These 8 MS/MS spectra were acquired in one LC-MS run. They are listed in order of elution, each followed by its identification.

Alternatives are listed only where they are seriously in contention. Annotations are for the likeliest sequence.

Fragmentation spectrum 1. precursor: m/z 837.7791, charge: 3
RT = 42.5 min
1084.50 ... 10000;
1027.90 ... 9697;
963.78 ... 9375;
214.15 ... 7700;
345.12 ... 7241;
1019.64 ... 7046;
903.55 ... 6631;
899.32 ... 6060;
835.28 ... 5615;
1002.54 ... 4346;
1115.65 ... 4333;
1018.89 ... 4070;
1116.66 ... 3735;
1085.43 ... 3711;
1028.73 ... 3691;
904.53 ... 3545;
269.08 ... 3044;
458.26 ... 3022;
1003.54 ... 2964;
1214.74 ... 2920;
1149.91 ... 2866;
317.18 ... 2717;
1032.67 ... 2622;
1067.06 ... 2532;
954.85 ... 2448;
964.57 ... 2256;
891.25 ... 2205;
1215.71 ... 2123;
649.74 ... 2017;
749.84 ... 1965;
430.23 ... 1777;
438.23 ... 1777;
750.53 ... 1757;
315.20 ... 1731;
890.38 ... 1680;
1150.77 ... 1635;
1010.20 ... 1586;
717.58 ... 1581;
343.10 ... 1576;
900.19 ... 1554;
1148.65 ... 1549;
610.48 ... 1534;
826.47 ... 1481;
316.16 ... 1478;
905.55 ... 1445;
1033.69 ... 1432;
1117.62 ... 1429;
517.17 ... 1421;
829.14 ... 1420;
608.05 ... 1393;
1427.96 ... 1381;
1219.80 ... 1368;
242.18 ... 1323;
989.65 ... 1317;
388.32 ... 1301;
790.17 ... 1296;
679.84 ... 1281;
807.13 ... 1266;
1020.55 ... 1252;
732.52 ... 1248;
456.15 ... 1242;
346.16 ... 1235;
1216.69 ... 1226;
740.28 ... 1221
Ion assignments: b11 or y20^2 (1084.50), y19^2 (1027.90), y18^2 (963.78), b3 (214.15), b4 (345.12), y8 (903.55), y17^2 (899.32), y16^2 (835.28), y9 (1002.54), y10 (1115.65), y10 iso1 (1116.66), y8 iso1 (904.53), b5 (458.26), y9 iso1 (1003.54), y11 (1214.74), y21^2 (1149.91), a4 (317.18), y11 iso1 (1215.71), y14^2 (749.84), a5 (430.23), y11^2 (608.05), y3 (388.32), y6 (732.52)
Candidate: AAAMIQEQGIANVVLVGNNDDIKK
Probability: 99%
Other candidates: -
Monoisotopic mass: 2510.3163 Da
Precursor mass error: -0.3 ppm
From protein: Phosphate acetyltransferase (Ccel_2137, B8I448)
Protein positions: 31-54
Measured neutral mass: 2510.315 Da

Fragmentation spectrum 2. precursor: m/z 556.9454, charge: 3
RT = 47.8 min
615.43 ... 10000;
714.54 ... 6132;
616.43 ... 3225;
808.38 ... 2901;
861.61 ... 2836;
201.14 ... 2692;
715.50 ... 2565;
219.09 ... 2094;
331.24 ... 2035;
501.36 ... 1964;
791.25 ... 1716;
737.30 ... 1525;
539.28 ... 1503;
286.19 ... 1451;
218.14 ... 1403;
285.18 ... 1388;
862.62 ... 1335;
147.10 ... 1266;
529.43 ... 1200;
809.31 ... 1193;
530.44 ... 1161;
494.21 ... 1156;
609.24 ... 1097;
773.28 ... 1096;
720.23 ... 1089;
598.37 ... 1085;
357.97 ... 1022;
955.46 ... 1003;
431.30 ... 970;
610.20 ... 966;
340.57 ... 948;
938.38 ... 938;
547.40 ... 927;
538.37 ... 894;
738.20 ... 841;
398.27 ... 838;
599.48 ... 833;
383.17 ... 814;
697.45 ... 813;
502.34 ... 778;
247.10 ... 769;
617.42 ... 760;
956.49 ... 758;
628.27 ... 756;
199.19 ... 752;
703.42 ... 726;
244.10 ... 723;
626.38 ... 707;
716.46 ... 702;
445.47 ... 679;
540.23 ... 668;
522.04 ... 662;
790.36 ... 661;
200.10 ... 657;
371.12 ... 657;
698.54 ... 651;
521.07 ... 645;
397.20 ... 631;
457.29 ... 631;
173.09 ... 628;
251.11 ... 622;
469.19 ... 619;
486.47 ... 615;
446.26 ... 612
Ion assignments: y6 (615.43), y7 (714.54), y6 iso1 (616.43), b8 (808.38), y8 (861.61), y2-17 (201.14), y7 iso1 (715.50), y3 (331.24), y5 (501.36), b7 (737.30), y2 (218.14), y8 iso1 (862.62), y1 (147.10), b8 iso1 (809.31), b4 (494.21), b5 (609.24), b7-17 (720.23), y6-17 (598.37), y7^2 (357.97), b9 (955.46), y8^2 (431.30), b9-17 (938.38), b7 iso1 (738.20), y7-17 (697.45), y5 iso1 (502.34), b9 iso1 (956.49), b8-18 (790.36), b2 (251.11), b9-18^2 (469.19)
Candidate: YSNEDAGAFVNGLLAK
Probability: 99%
Other candidates: -
Monoisotopic mass: 1667.8155 Da
Precursor mass error: -0.7 ppm
From protein: Transcription antitermination protein NusB (nusB, B8I3B0)
Protein positions: 112-127
Measured neutral mass: 1667.814 Da

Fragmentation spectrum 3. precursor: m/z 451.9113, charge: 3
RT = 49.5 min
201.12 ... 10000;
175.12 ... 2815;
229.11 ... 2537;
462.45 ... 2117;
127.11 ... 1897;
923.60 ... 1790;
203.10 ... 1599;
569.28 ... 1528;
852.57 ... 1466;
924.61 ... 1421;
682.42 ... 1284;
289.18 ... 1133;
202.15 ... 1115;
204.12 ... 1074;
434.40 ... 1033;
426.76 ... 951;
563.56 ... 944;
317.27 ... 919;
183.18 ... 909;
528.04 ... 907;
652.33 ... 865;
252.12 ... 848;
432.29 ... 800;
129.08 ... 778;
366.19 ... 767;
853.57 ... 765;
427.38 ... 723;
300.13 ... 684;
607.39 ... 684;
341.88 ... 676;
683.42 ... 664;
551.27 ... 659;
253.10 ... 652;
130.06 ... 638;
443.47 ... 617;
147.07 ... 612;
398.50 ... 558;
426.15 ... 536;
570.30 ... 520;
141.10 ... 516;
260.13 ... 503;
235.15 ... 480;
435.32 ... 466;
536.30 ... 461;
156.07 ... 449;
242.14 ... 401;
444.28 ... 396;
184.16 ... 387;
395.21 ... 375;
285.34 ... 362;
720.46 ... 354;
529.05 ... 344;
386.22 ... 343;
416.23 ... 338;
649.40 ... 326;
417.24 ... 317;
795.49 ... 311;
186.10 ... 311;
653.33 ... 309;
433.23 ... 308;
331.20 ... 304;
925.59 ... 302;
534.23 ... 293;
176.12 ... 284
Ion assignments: a2 (201.12), b2 (229.11), y9^2 (462.45), y9 (923.60), y5 (569.28), y8 (852.57), y6 (682.42), y2 (204.12), y8^2 (426.76), y11^2 (563.56), y3 (317.27), y10^2 (528.04), y4 (432.29), y8 iso1 (853.57), y6^2 (341.88), y6 iso1 (683.42), y1 (147.07), y7^2 (398.50), y5 iso1 (570.30), y7 (795.49), y4 iso1 (433.23)
Candidate: DLAMAGLLHDIGK
Probability: 99%
Other candidates: -
Monoisotopic mass: 1352.7122 Da
Precursor mass error: -0.1 ppm
From protein: Metal dependent phosphohydrolase (Ccel_0497, B8I6I7)
Protein positions: 161-173
Measured neutral mass: 1352.712 Da

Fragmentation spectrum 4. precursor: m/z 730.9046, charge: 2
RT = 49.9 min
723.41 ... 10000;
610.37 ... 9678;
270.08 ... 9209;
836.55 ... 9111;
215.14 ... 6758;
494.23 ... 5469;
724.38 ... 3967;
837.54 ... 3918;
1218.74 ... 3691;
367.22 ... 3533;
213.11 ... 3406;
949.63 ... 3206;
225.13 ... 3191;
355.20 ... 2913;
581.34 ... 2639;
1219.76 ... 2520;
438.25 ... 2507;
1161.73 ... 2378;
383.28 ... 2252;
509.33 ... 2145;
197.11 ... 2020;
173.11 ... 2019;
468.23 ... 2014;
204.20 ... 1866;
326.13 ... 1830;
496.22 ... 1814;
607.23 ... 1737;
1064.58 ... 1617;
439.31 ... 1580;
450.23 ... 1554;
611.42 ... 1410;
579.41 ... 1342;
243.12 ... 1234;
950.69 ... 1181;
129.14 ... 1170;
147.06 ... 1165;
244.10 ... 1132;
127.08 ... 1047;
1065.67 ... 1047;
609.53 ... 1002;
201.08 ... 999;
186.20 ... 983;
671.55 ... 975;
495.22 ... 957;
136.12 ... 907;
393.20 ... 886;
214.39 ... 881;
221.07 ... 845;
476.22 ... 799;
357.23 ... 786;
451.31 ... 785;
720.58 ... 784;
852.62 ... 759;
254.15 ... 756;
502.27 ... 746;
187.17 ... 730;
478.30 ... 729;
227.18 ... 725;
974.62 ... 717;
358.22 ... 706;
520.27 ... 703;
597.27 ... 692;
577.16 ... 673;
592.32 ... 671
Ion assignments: y7 (723.41), y6 (610.37), y8 (836.55), a2 (215.14), b5-18 (494.23), y7 iso1 (724.38), y8 iso1 (837.54), y12 (1218.74), y3 (367.22), y9 (949.63), b2-18 (225.13), y11^2 (581.34), y12 iso1 (1219.76), y4 (438.25), y11 (1161.73), y5 (509.33), y2 (204.20), y10 (1064.58), y6 iso1 (611.42), b2 (243.12), y9 iso1 (950.69), y1-18 (129.14), y1 (147.06), y10 iso1 (1065.67), y2-18 (186.20), b5-18 iso1 (495.22), immonium Y (136.12), b7-18 (720.58), a6 (597.27), y6-18 (592.32)
Candidate: ELGPDLLITAAYGK
Probability: 99%
Other candidates: -
Monoisotopic mass: 1459.7922 Da
Precursor mass error: +1.6 ppm
From protein: Methionyl-tRNA formyltransferase (fmt, B8I255)
Protein positions: 76-89
Measured neutral mass: 1459.795 Da

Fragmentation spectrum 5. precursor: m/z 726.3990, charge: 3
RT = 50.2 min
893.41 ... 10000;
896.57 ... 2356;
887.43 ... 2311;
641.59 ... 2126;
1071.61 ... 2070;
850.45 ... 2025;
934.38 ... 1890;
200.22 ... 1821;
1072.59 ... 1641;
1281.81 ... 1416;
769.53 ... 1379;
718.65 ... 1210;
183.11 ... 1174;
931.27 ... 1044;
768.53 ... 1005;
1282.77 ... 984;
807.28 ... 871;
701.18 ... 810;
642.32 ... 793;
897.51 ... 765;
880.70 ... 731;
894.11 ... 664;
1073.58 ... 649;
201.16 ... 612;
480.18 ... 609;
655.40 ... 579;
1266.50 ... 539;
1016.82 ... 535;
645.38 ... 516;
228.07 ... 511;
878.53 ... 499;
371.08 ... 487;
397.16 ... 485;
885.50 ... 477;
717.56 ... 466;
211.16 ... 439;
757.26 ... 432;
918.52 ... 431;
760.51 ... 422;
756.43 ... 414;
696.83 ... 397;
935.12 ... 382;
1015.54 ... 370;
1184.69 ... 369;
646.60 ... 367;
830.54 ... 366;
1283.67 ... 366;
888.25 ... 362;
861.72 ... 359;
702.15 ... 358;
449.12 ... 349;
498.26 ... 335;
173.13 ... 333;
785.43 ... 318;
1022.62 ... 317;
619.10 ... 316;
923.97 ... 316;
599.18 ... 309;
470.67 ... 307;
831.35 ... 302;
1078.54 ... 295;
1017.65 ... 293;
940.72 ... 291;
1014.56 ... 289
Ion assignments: b8 (896.57), y11^2 (641.59), y9 (1071.61), y9 iso1 (1072.59), y11 (1281.81), b7 (768.53), y11 iso1 (1282.77), b8 iso1 (897.51), b6 (655.40), y7 (885.50), y6 (756.43), y10 (1184.69), y8 (1014.56)
Candidate: KIVQEGLQPLGEEYIGYLK
Probability: 98%
Other candidates: -
Monoisotopic mass: 2176.1780 Da
Precursor mass error: -1.3 ppm
From protein: Oligopeptidase F (Ccel_3460, B8I285)
Protein positions: 326-344
Measured neutral mass: 2176.175 Da

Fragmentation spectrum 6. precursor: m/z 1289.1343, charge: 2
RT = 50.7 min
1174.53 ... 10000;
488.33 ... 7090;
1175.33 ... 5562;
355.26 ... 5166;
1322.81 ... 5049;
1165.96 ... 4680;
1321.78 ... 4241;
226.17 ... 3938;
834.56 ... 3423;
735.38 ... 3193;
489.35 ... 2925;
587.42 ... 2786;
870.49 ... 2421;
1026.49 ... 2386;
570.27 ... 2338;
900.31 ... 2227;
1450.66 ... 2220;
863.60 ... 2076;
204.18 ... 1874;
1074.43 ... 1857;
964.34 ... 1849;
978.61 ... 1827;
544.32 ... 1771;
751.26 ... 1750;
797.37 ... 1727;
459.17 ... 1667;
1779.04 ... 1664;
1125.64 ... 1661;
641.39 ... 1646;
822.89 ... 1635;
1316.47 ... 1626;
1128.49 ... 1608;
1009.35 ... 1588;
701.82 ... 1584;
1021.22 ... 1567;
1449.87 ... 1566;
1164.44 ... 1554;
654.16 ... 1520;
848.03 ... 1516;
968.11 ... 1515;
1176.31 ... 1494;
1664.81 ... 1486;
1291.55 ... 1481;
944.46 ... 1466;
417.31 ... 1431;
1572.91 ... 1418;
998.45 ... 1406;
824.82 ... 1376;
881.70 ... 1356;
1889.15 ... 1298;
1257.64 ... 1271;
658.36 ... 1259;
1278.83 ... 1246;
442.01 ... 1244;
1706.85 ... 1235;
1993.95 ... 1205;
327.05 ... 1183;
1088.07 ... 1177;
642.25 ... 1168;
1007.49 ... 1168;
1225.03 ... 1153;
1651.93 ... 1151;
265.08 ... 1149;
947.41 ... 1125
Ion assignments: y21^2 (1174.53), y5 (488.33), y12 (1321.78), y5 iso1 (489.35), y6 (587.42), y8 (863.60), y2 (204.18), y9 (978.61), y10 (1125.64), b10 (1128.49), y13 (1449.87), y4 (417.31), y15 (1706.85)
Candidate: MVPQESQAQEQPVFDYLVANVGK
Probability: 99%
Other candidates: -
Monoisotopic mass: 2576.2581 Da
Precursor mass error: -1.6 ppm
From protein: Pyruvate:ferredoxin oxidoreductase (Ccel_0016, B8I3S7)
Protein positions: 771-793
Measured neutral mass: 2576.254 Da

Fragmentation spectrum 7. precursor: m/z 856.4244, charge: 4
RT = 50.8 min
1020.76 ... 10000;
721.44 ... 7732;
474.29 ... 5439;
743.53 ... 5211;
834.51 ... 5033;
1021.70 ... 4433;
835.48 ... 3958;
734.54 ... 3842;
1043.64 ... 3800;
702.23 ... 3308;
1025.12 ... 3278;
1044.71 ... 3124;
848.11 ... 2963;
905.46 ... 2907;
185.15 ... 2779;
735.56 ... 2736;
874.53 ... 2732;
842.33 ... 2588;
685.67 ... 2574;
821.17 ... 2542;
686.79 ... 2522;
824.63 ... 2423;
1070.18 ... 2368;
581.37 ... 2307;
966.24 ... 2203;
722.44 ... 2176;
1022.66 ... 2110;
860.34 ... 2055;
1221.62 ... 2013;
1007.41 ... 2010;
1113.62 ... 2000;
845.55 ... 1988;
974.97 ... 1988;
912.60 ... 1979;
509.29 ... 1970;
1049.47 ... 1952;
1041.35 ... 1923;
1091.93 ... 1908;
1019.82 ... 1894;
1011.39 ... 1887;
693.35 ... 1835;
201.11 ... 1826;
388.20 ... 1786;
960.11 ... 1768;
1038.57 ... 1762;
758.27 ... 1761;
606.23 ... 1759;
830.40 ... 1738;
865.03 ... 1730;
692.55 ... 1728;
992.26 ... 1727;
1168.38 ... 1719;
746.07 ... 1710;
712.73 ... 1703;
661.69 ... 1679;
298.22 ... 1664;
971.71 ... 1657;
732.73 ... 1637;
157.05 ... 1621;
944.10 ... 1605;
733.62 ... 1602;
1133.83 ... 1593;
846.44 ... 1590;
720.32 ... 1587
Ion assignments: y9 (1020.76), y6 (721.44), y7 (834.51), y9 iso1 (1021.70), b10 (1043.64), b10 iso1 (1044.71), y8 (905.46), b2 (185.15), y15^2 (824.63), y6 iso1 (722.44), b11-17 (1113.62), b9-18 (912.60), b5-18 (509.29), y3 (388.20), b3 (298.22)
Candidate: AILTQTTSNISLTNADMNNDGNIDAIDFAQLK
Probability: 90%
Other candidates: -
Monoisotopic mass: 3421.6671 Da
Precursor mass error: +0.4 ppm
From protein: Endoglucanase C (celCCC, P37699)
Protein positions: 424-455
Measured neutral mass: 3421.668 Da

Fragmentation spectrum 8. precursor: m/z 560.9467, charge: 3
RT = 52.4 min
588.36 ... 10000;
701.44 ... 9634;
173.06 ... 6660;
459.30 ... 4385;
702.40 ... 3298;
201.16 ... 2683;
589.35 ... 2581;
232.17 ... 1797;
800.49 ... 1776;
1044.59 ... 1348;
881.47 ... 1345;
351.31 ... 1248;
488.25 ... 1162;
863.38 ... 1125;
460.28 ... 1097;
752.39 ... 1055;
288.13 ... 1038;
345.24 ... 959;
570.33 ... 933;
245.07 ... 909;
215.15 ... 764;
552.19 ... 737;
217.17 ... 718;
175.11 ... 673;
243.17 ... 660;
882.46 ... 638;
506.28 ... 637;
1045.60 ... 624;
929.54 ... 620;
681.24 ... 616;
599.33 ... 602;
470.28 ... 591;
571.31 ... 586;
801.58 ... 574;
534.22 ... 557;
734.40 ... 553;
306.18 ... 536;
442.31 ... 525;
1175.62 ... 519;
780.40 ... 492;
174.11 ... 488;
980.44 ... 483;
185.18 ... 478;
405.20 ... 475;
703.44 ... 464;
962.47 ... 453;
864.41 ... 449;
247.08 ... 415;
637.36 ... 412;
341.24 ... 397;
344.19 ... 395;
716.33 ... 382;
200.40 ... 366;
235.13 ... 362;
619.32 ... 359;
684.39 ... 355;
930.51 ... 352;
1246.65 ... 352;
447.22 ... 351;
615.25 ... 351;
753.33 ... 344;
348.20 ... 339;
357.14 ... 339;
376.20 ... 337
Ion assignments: y5 (588.36), y6 (701.44), a2 or y3^2 (173.06), y4 (459.30), y6 iso1 (702.40), b2 (201.16), y5 iso1 (589.35), y2 (232.17), y7 (800.49), y9 (1044.59), b8 (881.47), y6^2 (351.31), b5-18 (488.25), b8-18 (863.38), y4 iso1 (460.28), b7 (752.39), y3 (345.24), y5-18 (570.33), y2-17 (215.15), y1 (175.11), b8 iso1 (882.46), b5 (506.28), y9 iso1 (1045.60), y8 (929.54), y7 iso1 (801.58), b7-18 (734.40), y4-17 (442.31), y10 (1175.62), b9 (980.44), b9-18 (962.47), b8-18 iso1 (864.41), b6 (637.36), b13-18^2 (716.33), b6-18 (619.32), y6-17 (684.39), y8 iso1 (930.51), y11 (1246.65), b7 iso1 (753.33), b3 (348.20)
Candidate: TVFSAMDEVIENIGR
Probability: 99%
Other candidates: -
Monoisotopic mass: 1679.8189 Da
Precursor mass error: -0.4 ppm
From protein: Methyl-accepting chemotaxis sensory transducer (Ccel_3226, B8I0W0)
Protein positions: 644-658
Measured neutral mass: 1679.818 Da

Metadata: Conditions of this sample: organism: Ruminiclostridium cellulolyticum + Desulfovibrio vulgaris + Methanospirillum hungatei + Methanosaeta concilii; strain: H10 + Hildenborough + JF-1 + GP6; material: cells (quad-culture cell pellet); medium: modified VM medium with 10 g/L cellulose. Digest: trypsin. Fragmentation was carried out by HCD, with LTQ Orbitrap Elite as the instrument. Low-resolution MS/MS; allow 0.5 m/z on fragment masses.